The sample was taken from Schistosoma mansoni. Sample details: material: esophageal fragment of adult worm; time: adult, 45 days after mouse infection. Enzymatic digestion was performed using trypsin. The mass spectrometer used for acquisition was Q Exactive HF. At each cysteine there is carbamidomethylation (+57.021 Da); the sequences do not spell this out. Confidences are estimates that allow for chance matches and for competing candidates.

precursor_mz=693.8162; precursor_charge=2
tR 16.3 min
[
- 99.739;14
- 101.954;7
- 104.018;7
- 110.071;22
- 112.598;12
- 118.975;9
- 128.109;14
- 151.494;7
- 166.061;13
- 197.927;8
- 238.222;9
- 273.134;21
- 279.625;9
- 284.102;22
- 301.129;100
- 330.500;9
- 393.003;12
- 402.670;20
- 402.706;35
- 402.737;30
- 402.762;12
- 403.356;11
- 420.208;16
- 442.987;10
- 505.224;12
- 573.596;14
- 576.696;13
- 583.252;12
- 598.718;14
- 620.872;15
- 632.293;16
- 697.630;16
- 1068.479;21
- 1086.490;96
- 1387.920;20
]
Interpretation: YHPDKNPDSADK
Conf.: very likely
Not ruled out: none
Mods: none
Chemical formula: C59H87N17O22
Monoisotopic mass: 1385.6212 Da
Precursor error: -2.4 ppm
Protein: Putative hsp40, subfamily A, members 1,2,4 (G4V805)
Location: 33-44
Protein's organism: Schistosoma mansoni
Neutral mass: 1385.618 Da
Order not shown by the fragments: Y1-H2, P3-N6, P7-D8, S9-K12
Peak identities:
* 110.071 = immonium H
* 273.134 = a2
* 301.129 = b2
* 420.208 = y4
* 632.293 = y6
* 1068.479 = y10-H2O
* 1086.490 = y10